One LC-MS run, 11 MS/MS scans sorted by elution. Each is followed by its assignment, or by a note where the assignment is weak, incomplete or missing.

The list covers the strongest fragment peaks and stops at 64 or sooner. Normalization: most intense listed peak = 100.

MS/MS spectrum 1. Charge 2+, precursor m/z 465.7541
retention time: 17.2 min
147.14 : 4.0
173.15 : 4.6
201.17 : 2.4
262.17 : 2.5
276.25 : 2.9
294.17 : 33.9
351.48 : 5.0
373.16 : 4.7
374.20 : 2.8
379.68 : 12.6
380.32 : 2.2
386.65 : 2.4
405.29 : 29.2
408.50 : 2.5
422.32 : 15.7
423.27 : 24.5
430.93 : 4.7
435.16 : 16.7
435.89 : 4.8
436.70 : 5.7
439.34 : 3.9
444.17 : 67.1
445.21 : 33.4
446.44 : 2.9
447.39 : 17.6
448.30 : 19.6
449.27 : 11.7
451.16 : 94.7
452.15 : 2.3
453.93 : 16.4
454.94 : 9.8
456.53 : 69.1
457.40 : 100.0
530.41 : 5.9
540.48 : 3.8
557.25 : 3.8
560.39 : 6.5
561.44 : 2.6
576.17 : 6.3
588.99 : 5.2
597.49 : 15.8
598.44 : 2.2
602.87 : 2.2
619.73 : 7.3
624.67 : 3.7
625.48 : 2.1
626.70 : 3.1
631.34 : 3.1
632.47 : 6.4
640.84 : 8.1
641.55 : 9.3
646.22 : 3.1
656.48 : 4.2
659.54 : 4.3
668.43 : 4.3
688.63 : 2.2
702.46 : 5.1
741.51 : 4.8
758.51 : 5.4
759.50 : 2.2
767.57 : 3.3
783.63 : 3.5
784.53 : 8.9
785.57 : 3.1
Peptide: (carb)-EVERVQK
Estimated probability: 0.70
Other contenders: anything else - 0.30
Peak labels:
147.14  y1
530.41  y4
758.51  y6
379.68  y6^2+
173.15  b1
557.25  b4
656.48  b5
784.53  b6
741.51  y6-NH3
373.16  a3
456.53  p-H2O^2+
759.50  y6 M+1
785.57  b6 M+1

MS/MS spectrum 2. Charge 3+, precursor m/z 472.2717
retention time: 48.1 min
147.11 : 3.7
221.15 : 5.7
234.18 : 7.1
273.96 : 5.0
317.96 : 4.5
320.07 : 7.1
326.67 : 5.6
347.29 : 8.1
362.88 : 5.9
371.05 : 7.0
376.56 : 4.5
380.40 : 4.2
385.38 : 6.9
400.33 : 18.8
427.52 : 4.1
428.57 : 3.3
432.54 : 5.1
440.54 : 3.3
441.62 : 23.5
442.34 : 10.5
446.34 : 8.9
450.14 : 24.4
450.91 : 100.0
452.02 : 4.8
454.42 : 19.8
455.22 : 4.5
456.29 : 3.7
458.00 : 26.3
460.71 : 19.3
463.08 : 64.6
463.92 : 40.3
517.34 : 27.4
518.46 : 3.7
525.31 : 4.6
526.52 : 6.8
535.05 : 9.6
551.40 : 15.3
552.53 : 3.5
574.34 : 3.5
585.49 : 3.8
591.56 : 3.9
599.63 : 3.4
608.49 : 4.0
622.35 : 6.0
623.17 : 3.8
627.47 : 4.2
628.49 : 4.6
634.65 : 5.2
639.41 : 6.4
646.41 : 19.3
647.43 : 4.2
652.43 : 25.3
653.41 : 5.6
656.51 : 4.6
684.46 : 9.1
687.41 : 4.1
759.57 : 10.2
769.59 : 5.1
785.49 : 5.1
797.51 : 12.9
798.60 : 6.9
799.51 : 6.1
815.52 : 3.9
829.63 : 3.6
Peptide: (carb)-KRQAELEAVISK
Estimated probability: 0.60
Other contenders: K(carb)RQAELEAVISK - 0.30
The peaks do not settle the modification site.
Peak labels, taking the likeliest candidate:
147.11  y1
234.18  y2
347.29  y3
446.34  y4
517.34  y5
646.41  y6
759.57  y7
380.40  y7^2+
622.35  y11^2+
656.51  b5
769.59  b6
385.38  b6^2+
450.14  b7^2+
535.05  b9^2+
518.46  y5 M+1
647.43  y6 M+1

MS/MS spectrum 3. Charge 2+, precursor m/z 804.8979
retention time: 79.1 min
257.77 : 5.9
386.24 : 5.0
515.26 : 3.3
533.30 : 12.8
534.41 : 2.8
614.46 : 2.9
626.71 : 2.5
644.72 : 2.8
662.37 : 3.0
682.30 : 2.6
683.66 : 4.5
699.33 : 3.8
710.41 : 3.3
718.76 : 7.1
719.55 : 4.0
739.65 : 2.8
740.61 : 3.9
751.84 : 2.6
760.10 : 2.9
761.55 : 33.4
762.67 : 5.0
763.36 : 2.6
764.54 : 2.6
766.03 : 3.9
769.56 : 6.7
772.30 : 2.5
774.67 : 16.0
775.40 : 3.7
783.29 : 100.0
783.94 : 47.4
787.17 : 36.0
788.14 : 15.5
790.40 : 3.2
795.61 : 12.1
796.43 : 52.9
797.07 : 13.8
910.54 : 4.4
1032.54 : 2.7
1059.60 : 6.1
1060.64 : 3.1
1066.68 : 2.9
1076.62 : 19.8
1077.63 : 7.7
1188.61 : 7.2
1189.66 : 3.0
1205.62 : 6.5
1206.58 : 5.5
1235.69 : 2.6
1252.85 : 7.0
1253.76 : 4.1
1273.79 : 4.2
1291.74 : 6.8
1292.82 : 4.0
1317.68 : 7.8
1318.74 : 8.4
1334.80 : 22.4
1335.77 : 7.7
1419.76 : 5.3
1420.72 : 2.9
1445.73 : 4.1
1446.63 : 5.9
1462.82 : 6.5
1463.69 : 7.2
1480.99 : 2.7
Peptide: (carb)-SLIGERFTEEEQK
Estimated probability: 0.90
Calculated mass: 1607.7791 Da
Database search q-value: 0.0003
Peak labels:
533.30  y4
662.37  y5
763.36  y6
910.54  y7
1066.68  y8
1252.85  y10
683.66  y11^2+
699.33  b6
1076.62  b9
1205.62  b10
1334.80  b11
1462.82  b12
1235.69  y10-NH3
1059.60  b9-NH3
1188.61  b10-NH3
1317.68  b11-NH3
1445.73  b12-NH3
795.61  p-H2O^2+
534.41  y4 M+1
1060.64  b9-NH3 M+1
1077.63  b9 M+1
1189.66  b10-NH3 M+1
1206.58  b10 M+1
1253.76  y10 M+1
1335.77  b11 M+1
1463.69  b12 M+1

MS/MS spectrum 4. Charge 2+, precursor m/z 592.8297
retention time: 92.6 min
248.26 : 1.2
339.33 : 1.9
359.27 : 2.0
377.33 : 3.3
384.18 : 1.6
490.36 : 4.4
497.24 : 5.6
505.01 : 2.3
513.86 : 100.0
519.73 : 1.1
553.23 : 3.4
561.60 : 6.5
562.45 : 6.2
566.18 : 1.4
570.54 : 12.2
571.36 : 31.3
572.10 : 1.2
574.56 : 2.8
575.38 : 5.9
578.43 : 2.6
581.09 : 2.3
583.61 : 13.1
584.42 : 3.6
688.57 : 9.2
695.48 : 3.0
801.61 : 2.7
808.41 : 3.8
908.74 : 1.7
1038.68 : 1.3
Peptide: (carb)-DPQIVVIETK
Estimated probability: 0.90
Calculated mass: 1183.6449 Da
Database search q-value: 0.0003
Peak labels:
248.26  y2
377.33  y3
490.36  y4
688.57  y6
801.61  y7
513.86  y9^2+
384.18  b3
497.24  b4
695.48  b6
808.41  b7
1038.68  b9
359.27  y3-H2O
505.01  y9-H2O^2+
578.43  b5-H2O
583.61  p-H2O^2+

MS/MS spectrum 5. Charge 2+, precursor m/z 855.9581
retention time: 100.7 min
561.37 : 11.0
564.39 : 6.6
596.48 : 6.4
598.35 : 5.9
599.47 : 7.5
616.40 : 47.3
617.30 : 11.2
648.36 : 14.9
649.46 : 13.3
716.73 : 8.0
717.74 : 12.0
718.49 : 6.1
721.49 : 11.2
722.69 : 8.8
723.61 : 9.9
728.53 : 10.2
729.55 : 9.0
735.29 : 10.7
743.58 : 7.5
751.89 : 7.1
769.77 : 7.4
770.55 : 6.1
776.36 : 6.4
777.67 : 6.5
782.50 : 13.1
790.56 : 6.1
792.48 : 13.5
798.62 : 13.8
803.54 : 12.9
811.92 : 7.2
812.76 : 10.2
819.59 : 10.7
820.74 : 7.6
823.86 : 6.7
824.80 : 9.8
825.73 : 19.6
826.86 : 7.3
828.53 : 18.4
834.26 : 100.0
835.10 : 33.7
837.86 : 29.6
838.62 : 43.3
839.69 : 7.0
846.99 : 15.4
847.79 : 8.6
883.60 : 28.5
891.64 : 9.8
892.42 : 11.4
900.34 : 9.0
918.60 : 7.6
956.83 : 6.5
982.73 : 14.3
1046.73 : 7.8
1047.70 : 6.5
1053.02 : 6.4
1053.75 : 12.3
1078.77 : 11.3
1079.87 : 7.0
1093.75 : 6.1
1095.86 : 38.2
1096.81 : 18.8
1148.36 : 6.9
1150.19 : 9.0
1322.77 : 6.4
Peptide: (carb)-EQVRLVDVLPEENK
Estimated probability: 0.30
Other contenders: anything else - 0.70
Peak labels:
616.40  y5
828.53  y7
883.60  b7
982.73  b8
1095.86  b9
598.35  y5-H2O
599.47  y5-NH3
1078.77  b9-NH3
846.99  p-H2O^2+
617.30  y5 M+1
1079.87  b9-NH3 M+1
1096.81  b9 M+1

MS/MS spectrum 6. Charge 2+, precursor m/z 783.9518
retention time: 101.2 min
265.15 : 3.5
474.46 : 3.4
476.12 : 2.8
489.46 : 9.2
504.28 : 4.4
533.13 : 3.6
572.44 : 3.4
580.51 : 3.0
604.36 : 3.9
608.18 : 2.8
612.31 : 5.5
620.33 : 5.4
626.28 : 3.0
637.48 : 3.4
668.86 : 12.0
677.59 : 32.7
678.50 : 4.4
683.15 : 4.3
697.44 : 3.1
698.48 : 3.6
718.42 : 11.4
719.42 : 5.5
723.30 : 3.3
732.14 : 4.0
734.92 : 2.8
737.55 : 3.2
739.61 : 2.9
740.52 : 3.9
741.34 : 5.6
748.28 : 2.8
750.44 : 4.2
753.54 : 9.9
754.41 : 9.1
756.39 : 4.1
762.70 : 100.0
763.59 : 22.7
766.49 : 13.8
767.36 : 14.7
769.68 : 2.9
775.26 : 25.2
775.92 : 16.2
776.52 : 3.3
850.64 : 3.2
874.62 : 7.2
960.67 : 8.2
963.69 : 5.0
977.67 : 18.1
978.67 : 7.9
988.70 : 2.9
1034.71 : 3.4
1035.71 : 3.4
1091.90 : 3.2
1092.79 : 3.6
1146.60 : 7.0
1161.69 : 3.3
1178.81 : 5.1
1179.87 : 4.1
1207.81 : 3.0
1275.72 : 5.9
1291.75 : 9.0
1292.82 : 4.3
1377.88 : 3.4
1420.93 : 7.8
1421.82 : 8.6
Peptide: (carb)-GIPIRIGVNAGSLEK
Estimated probability: 0.85
Other contenders: anything else - 0.15
Calculated mass: 1565.8889 Da
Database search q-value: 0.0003
Peak labels:
604.36  y6
718.42  y7
874.62  y9
572.44  y11^2+
677.59  y13^2+
580.51  b5
750.44  b7
963.69  b9
1034.71  b10
1091.90  b11
1178.81  b12
1291.75  b13
1420.93  b14
1161.69  b12-NH3
775.26  p-H2O^2+
775.92  p-NH3^2+
719.42  y7 M+1
1179.87  b12 M+1
1292.82  b13 M+1
1421.82  b14 M+1

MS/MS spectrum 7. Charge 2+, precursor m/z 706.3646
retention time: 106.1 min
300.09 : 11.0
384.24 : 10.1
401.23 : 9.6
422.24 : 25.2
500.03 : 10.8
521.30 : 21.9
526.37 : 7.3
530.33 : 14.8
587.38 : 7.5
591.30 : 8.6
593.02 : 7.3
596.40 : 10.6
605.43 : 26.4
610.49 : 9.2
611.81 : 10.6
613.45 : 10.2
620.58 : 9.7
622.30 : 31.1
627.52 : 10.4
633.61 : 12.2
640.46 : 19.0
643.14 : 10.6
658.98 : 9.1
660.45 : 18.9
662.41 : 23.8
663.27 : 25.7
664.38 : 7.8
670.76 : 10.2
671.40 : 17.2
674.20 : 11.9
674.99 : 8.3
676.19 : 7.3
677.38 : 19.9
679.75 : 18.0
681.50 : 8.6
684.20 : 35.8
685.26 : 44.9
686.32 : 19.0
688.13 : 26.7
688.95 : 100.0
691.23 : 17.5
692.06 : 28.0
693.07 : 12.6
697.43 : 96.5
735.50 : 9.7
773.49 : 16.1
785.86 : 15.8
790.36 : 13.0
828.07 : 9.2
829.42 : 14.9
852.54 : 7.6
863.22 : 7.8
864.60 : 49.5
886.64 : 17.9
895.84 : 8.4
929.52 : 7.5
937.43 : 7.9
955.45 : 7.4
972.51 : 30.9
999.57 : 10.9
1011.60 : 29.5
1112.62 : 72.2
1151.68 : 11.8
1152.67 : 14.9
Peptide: (cam)-NQTFELTVFQK
Estimated probability: 0.80
Other contenders: anything else - 0.20
Peak labels:
422.24  y3
521.30  y4
622.30  y5
735.50  y6
864.60  y7
1011.60  y8
1112.62  y9
300.09  b2
401.23  b3
677.38  b5
790.36  b6
384.24  b3-NH3
530.33  b4-H2O
972.51  b8-H2O
697.43  p-H2O^2+

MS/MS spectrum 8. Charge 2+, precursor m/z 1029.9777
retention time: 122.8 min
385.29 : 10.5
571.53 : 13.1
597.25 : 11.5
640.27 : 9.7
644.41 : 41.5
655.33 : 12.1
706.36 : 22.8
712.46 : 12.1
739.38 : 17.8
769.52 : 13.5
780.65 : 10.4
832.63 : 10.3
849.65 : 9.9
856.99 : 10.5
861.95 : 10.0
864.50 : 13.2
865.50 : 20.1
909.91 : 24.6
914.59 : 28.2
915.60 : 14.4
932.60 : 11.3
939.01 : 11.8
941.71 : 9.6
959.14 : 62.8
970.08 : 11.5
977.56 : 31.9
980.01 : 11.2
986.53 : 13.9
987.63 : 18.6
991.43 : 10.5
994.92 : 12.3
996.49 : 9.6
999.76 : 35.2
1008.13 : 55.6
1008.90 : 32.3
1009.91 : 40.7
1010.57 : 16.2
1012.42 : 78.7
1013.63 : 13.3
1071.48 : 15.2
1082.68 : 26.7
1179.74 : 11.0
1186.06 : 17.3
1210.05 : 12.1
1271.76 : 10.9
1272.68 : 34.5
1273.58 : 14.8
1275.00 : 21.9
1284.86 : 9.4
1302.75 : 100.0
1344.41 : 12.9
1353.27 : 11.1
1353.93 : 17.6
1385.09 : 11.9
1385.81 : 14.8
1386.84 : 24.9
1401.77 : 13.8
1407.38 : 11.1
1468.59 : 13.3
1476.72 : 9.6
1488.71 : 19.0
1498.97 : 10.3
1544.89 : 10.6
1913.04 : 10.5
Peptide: (carb)-VVSNQSVGYDNFDIEAMK
Estimated probability: 0.85
Other contenders: anything else - 0.15
Calculated mass: 2057.9364 Da
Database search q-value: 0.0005
Peak labels:
706.36  y6
1082.68  y9
1302.75  y11
1401.77  y12
1488.71  y13
959.14  y17^2+
571.53  b5
977.56  b9
1353.93  b12
1468.59  b13
1913.04  b17
640.27  b6-H2O
739.38  b7-H2O

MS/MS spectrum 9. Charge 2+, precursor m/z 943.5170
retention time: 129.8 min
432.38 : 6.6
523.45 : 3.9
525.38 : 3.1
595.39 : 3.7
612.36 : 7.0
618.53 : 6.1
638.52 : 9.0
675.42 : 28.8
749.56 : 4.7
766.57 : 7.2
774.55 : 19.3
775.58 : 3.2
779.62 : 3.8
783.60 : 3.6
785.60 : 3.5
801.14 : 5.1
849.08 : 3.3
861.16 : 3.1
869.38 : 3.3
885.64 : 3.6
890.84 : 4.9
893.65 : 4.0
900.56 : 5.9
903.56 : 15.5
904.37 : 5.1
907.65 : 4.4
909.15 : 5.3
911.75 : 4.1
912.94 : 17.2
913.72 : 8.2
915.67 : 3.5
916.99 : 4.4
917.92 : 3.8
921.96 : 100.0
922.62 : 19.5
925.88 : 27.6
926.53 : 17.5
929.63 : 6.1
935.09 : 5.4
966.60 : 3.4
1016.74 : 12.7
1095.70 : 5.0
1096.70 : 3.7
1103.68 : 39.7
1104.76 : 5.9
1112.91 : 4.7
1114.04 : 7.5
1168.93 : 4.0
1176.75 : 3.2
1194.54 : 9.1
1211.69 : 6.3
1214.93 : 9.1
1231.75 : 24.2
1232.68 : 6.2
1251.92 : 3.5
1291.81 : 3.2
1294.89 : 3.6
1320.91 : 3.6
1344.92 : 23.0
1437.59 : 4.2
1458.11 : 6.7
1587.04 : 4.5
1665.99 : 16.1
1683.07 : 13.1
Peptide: (carb)-KQELLQSLEVGSVLDGK
Estimated probability: 0.75
Other contenders: K(carb)QELLQSLEVGSVLDGK - 0.15
The peaks do not settle the modification site.
Peak labels, taking the likeliest candidate:
432.38  y4
618.53  y6
675.42  y7
774.55  y8
903.56  y9
1016.74  y10
1103.68  y11
1231.75  y12
1344.92  y13
1458.11  y14
1587.04  y15
783.60  b6
1211.69  b10
1683.07  b15
885.64  y9-H2O
525.38  b4-NH3
638.52  b5-NH3
766.57  b6-NH3
966.60  b8-NH3
1095.70  b9-NH3
1665.99  b15-NH3
775.58  y8 M+1
904.37  y9 M+1
1096.70  b9-NH3 M+1
1104.76  y11 M+1
1232.68  y12 M+1

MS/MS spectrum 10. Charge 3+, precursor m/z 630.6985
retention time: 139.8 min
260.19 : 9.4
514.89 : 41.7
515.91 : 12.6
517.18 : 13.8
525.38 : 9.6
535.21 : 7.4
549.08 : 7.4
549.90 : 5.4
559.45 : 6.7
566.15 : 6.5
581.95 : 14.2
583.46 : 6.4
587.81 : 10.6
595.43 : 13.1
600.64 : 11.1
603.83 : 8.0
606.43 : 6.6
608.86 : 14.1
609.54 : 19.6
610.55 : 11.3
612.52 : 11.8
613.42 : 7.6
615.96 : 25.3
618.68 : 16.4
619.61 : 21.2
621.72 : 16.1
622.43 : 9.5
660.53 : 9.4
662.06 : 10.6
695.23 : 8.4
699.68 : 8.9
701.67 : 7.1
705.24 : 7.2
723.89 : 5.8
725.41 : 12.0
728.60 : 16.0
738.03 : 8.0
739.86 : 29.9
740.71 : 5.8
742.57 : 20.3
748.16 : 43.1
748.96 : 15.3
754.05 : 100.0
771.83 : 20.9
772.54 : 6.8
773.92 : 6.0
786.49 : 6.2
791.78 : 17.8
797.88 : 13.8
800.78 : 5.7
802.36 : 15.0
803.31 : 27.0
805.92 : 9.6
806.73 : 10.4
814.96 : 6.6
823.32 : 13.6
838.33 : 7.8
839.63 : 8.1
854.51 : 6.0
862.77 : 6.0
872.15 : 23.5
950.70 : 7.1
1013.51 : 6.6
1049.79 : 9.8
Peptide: no reliable match

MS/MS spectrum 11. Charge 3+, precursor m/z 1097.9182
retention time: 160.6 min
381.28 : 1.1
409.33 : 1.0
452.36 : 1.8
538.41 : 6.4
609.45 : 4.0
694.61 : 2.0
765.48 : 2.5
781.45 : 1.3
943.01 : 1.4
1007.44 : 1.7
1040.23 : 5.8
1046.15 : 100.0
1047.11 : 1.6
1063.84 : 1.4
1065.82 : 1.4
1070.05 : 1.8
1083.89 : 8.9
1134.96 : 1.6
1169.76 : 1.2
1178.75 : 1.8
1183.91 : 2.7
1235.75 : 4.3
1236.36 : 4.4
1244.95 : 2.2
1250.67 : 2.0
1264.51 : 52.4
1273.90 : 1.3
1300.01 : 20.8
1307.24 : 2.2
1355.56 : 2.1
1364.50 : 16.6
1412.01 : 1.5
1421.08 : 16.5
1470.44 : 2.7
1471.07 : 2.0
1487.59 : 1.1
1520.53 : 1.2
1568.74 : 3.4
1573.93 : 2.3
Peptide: (carb)-IPVVLEAGDQTIELAGLHEELEYLLENIK
Estimated probability: 0.40
Other contenders: anything else - 0.60
Peak labels:
1235.75  y21^2+
1264.51  y22^2+
1300.01  y23^2+
1364.50  y24^2+
1421.08  y25^2+
1470.44  y26^2+
1568.74  y28^2+
1046.15  y28^3+
452.36  b4
765.48  b7

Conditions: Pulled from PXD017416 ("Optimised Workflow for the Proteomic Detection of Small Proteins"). Sampled organism(s): Bacillus subtilis subsp. subtilis str. 168. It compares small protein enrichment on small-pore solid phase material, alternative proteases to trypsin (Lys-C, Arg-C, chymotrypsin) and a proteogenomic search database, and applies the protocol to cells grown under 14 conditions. Sample conditions: strain: 168 trp+; material: cells; extract: Lys-C digest; method: LTQ Orbitrap Elite, CID. Digestion was done with trypsin. Which fragmentation method? CID. Fragments were measured at unit resolution, so match them within 0.5 m/z.